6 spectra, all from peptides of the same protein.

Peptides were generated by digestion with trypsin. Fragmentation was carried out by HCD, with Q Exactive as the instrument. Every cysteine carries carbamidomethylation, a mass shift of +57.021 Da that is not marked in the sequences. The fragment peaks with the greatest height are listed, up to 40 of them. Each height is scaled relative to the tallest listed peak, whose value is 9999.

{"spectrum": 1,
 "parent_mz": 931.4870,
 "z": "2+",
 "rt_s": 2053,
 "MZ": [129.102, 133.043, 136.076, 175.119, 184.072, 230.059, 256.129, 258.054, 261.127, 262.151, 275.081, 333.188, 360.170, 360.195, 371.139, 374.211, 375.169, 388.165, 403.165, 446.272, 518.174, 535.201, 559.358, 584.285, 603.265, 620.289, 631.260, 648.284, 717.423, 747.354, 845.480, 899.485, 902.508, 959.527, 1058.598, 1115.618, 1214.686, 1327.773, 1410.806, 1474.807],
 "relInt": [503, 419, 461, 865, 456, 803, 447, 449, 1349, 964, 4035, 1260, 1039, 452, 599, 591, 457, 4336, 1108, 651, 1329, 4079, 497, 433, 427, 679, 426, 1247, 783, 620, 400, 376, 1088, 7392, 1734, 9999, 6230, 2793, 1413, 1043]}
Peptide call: CNIM(+15.99)IVGVGGQGTLLASR
Confidence: confident, 99%
Peaks accounted for:
175.119,y1
262.151,y2
333.188,y3
446.272,y4
559.358,y5
717.423,y7
845.480,y8
902.508,y9
959.527,y10
1058.598,y11
1115.618,y12
1214.686,y13
1327.773,y14
1474.807,y15
275.081,b2
388.165,b3
535.201,b4
648.284,b5
747.354,b6
1410.806,y15-CH4SO
258.054,b2-NH3
371.139,b3-NH3
518.174,b4-NH3
584.285,b5-CH4SO
631.260,b5-NH3
133.043,a1
360.170,a3
620.289,a5
899.485,precursor-CH4SO++
261.127,internal-IM(+15.99)
360.195,internal-M(+15.99)IV
374.211,internal-IM(+15.99)I
375.169,internal-NIM(+15.99)

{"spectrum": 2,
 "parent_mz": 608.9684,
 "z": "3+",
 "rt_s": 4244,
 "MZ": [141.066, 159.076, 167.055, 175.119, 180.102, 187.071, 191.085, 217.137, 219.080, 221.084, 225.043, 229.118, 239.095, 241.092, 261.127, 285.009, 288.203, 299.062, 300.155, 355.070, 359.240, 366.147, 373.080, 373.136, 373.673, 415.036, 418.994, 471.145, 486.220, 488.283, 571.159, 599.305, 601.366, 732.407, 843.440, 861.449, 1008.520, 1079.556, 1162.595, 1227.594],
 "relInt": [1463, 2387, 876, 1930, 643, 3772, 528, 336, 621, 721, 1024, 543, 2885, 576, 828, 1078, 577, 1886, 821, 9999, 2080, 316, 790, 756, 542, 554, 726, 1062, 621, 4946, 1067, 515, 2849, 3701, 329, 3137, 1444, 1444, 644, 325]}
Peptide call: GEADIIM(+15.99)AFEMLEALR
Confidence: confident, 99%
Peaks accounted for:
175.119,y1
288.203,y2
359.240,y3
488.283,y4
601.366,y5
732.407,y6
861.449,y7
1008.520,y8
1079.556,y9
187.071,b2
373.136,b4
486.220,b5
599.305,b6
843.440,y7-H2O
1162.595,y10-CH4SO
159.076,a2
191.085,internal-M(+15.99)A-CO
219.080,internal-M(+15.99)A
229.118,internal-DI
261.127,internal-IM(+15.99)
300.155,internal-ADI
366.147,internal-M(+15.99)AF

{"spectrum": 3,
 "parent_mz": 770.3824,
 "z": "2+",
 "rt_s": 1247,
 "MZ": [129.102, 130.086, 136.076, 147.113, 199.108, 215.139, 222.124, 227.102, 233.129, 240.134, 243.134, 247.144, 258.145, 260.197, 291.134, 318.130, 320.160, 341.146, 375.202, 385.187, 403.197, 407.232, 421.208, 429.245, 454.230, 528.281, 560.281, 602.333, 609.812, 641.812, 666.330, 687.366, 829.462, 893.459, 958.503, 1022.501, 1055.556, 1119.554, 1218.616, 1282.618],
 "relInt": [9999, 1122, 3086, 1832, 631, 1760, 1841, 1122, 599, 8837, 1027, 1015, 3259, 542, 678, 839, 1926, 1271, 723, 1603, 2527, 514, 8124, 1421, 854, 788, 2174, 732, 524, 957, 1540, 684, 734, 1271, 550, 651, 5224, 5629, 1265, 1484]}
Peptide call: EKYPENIMQM(+15.99)LK
Confidence: probable, 90%
Lower-ranked matches: EKYPENIM(+15.99)QMLK (unlikely, 5%)
The doubt is over which residue is modified.
Peaks accounted for, taking the likeliest candidate:
147.113,y1
260.197,y2
407.232,y3
666.330,y5
893.459,y7
1022.501,y8
1119.554,y9
560.281,y9++
1282.618,y10
641.812,y10++
258.145,b2
421.208,b3
129.102,y1-H2O
130.086,y1-NH3
602.333,y5-CH4SO
829.462,y7-CH4SO
958.503,y8-CH4SO
1055.556,y9-CH4SO
528.281,y9-CH4SO++
1218.616,y10-CH4SO
609.812,y10-CH4SO++
240.134,b2-H2O
403.197,b3-H2O
199.108,internal-PE-CO
227.102,internal-PE
341.146,internal-PEN
454.230,internal-PENI
136.076,immonium Y

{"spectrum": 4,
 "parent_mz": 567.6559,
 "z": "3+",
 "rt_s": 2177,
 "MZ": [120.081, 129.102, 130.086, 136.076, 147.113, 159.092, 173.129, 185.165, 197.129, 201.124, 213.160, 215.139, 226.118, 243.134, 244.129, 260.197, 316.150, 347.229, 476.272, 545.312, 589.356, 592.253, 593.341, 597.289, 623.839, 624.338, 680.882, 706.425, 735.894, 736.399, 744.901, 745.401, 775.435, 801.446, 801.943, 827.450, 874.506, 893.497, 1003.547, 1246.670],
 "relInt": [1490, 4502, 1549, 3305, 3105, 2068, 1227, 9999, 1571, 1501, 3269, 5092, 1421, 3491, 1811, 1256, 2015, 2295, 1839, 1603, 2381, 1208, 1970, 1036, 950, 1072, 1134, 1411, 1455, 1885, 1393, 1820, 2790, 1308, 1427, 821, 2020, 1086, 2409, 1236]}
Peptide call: VLEIDKEVWIESIK
Confidence: confident, 99%
Peaks accounted for:
147.113,y1
260.197,y2
347.229,y3
476.272,y4
589.356,y5
775.435,y6
874.506,y7
1003.547,y8
1246.670,y10
623.839,y10++
744.901,y12++
801.446,y13++
213.160,b2
827.450,b7
129.102,y1-H2O
130.086,y1-NH3
735.894,y12-H2O++
185.165,a2
173.129,internal-SI-CO
201.124,internal-SI
215.139,internal-LE-CO
243.134,internal-LE
244.129,internal-DK
159.092,immonium W
624.338,y10++ iso1
736.399,y12-H2O++ iso1
745.401,y12++ iso1
801.943,y13++ iso1

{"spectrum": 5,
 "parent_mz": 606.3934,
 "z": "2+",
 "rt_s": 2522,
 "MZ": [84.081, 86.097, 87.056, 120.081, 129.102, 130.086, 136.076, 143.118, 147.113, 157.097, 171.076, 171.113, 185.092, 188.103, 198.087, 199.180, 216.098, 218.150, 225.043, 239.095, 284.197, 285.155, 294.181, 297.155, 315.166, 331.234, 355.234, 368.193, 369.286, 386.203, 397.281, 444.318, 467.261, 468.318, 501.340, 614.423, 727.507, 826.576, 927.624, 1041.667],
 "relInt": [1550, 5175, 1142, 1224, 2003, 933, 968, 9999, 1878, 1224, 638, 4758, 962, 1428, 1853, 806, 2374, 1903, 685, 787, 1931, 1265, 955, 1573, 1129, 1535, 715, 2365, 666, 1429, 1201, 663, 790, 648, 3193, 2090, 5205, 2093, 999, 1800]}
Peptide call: AVNTVLIGLLAK
Confidence: confident, 99%
Peaks accounted for:
147.113,y1
218.150,y2
331.234,y3
444.318,y4
501.340,y5
614.423,y6
727.507,y7
826.576,y8
927.624,y9
1041.667,y10
171.113,b2
285.155,b3
386.203,b4
129.102,y1-H2O
130.086,y1-NH3
368.193,b4-H2O
467.261,b5-H2O
143.118,a2
188.103,internal-NT-CO
198.087,internal-NT-H2O
216.098,internal-NT
284.197,internal-LIG
297.155,internal-VNT-H2O
315.166,internal-VNT
355.234,internal-GLLA
397.281,internal-LIGL
84.081,immonium K-NH3
86.097,immonium L/I
87.056,immonium N

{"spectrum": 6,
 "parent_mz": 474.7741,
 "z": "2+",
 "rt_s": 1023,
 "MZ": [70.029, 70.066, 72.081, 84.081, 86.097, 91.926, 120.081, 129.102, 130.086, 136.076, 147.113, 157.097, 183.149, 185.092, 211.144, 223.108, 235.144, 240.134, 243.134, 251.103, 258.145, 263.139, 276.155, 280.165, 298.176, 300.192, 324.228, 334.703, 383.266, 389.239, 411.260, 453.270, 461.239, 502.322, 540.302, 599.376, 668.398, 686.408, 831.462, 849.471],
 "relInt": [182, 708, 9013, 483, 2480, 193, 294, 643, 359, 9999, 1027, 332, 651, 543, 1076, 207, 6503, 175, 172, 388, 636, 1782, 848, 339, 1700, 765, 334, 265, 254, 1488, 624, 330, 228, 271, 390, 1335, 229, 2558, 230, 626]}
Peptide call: VYSPIIEK
Confidence: confident, 99%
Peaks accounted for:
147.113,y1
276.155,y2
389.239,y3
502.322,y4
599.376,y5
300.192,y5++
686.408,y6
849.471,y7
263.139,b2
129.102,y1-H2O
130.086,y1-NH3
258.145,y2-H2O
668.398,y6-H2O
334.703,y6-H2O++
831.462,y7-H2O
235.144,a2
157.097,internal-SP-CO
183.149,internal-PI-CO
185.092,internal-SP
211.144,internal-PI
223.108,internal-YS-CO
243.134,internal-IE
251.103,internal-YS
280.165,internal-SPI-H2O
298.176,internal-SPI
324.228,internal-PII
411.260,internal-SPII
453.270,internal-PIIE
461.239,internal-YSPI
70.066,immonium P
72.081,immonium V
84.081,immonium K-NH3
86.097,immonium L/I
136.076,immonium Y

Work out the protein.
Indolepyruvate ferredoxin oxidoreductase subunit beta (Cthe_0614, A3DD20, Acetivibrio thermocellus).

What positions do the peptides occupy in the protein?
CNIMIVGVGGQGTLLASR (4-21), VYSPIIEK (59-66), GEADIIMAFEMLEALR (67-82), EKYPENIMQMLK (110-121), AVNTVLIGLLAK (144-155), VLEIDKEVWIESIK (156-169).

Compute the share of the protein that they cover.
Sequence coverage is 42% (80 of 191 residues).